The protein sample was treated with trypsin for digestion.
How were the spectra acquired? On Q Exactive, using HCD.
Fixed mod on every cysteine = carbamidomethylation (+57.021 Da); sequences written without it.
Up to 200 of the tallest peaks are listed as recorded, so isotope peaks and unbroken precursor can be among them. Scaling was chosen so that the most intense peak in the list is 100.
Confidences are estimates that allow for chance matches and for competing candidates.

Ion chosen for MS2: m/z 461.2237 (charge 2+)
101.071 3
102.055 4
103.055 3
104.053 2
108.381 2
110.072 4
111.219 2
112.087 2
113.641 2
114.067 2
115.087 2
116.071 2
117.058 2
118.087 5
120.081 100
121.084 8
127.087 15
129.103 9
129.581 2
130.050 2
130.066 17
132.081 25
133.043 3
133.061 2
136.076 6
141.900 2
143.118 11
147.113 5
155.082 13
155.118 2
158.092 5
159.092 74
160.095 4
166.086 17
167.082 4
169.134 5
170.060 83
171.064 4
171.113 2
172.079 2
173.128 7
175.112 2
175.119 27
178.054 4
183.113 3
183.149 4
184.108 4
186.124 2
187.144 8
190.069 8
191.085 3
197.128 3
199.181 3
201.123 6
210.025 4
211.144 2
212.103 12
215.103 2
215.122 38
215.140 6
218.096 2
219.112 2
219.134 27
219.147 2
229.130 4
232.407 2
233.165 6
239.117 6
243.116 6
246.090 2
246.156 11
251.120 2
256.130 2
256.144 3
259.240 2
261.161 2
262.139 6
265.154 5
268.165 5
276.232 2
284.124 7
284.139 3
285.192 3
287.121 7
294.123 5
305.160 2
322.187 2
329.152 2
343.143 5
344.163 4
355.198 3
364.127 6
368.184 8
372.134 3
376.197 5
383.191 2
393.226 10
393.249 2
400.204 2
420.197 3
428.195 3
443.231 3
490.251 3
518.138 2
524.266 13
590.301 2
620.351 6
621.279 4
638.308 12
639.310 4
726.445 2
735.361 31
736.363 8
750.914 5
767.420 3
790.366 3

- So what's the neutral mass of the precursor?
  920.433 Da. Working: subtract the proton mass 1.00728 from the m/z, then multiply by 2.

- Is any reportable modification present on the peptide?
  No modifications to list.

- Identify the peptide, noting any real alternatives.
  1. WPNMFAR: 99%

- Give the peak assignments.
  120.081: immonium F; 159.092: immonium W; 735.361: y6; 175.119: y1; 524.266: y4; 638.308: y5; 246.156: y2; 393.226: y3; 121.084: immonium F 13C; 736.363: y6 13C; 368.184: y6 2+; 158.092: y1-NH3; 343.143: internal-PNM; 376.197: y3-NH3; 639.310: y5 13C; 229.130: y2-NH3; 621.279: y5-NH3; 160.095: immonium W 13C; 256.144: a2; 284.139: b2; 104.053: immonium M; 112.087: immonium R-NH3

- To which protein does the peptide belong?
  Large ribosomal subunit protein P1 (A0A1I8IGI2), residues 45 to 51; it is shared, with other genes numbering 6.

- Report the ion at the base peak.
  m/z 120.081 is labelled immonium F, which refers to the immonium ion of phenylalanine.